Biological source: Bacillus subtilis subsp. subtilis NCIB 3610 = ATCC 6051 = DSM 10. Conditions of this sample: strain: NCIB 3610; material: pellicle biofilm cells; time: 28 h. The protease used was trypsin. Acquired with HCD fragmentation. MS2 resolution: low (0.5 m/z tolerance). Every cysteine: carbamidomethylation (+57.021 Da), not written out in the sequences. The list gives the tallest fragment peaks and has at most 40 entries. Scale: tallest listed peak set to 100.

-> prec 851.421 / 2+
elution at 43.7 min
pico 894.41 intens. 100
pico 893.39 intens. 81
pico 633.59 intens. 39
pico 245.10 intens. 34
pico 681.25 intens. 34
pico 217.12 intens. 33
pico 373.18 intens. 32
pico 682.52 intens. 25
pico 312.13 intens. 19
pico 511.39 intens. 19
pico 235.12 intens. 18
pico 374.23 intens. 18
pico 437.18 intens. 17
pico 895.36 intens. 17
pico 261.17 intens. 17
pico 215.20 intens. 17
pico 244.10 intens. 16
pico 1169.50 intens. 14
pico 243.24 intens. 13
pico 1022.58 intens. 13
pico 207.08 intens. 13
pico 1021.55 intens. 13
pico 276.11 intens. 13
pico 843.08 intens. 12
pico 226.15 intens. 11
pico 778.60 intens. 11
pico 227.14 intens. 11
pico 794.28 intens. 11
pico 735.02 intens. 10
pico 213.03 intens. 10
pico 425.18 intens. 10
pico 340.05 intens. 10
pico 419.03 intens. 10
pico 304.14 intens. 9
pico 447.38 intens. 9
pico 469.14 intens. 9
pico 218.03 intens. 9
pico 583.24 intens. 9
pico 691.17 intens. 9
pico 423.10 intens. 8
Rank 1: FSSDPFKPDVIMYR
Reliability: 99%
Modified residues: none
Monoisotopic mass: 1700.8232 Da
Share of listed intensity explained: 38%
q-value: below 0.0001
Protein: Plipastatin synthase subunit D (ppsD, P94459)
Order not fixed by the main ion series: F1-S2, S3-D4, P5-F6, P8-I11, M12-R14
Peak identities:
207.08 → a2
217.12 → b2-18
235.12 → b2
304.14 → b3-18
437.18 → b4
447.38 → y7^2
469.14 → y3
511.39 → y8^2 or b9^2
633.59 → y10^2
681.25 → b6
893.39 → y7
1021.55 → y8